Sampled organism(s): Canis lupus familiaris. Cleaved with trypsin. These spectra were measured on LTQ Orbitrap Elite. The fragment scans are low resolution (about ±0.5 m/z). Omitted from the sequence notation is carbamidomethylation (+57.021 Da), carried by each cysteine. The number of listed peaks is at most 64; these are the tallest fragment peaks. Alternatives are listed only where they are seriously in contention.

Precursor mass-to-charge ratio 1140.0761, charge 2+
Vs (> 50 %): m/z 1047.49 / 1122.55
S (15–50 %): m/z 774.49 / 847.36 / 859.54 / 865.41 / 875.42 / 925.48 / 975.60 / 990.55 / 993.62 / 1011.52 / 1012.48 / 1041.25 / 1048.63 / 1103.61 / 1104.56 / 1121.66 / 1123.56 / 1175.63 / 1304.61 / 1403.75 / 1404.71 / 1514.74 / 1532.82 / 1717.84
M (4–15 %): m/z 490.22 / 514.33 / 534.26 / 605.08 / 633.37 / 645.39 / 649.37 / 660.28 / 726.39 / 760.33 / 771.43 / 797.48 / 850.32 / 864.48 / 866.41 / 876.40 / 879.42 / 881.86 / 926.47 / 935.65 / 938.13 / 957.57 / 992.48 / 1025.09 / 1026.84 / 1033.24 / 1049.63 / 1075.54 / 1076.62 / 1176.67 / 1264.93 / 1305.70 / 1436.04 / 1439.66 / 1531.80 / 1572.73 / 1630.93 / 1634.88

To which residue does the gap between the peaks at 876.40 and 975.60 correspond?
Peak-to-peak difference 99.20; matches valine (V), residue mass 99.07.

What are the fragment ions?
534.26 → a5
645.39 → y5
649.37 → b6
774.49 → y6
859.54 → y15²⁺ or b8-NH3
875.42 → y7
876.40 → b8
957.57 → b9-H2O
975.60 → b9
990.55 → y8
1041.25 → y18²⁺
1047.49 → y9
1048.63 → y9 iso1
1175.63 → y10
1176.67 → y10 iso1
1304.61 → y11
1305.70 → y11 iso1
1403.75 → y12
1514.74 → y13-NH3
1531.80 → y13
1532.82 → y13 iso1
1630.93 → y14
1634.88 → b15
1717.84 → y15

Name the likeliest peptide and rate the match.
  VVFSESVQVEKGDTEQEIQK | 99%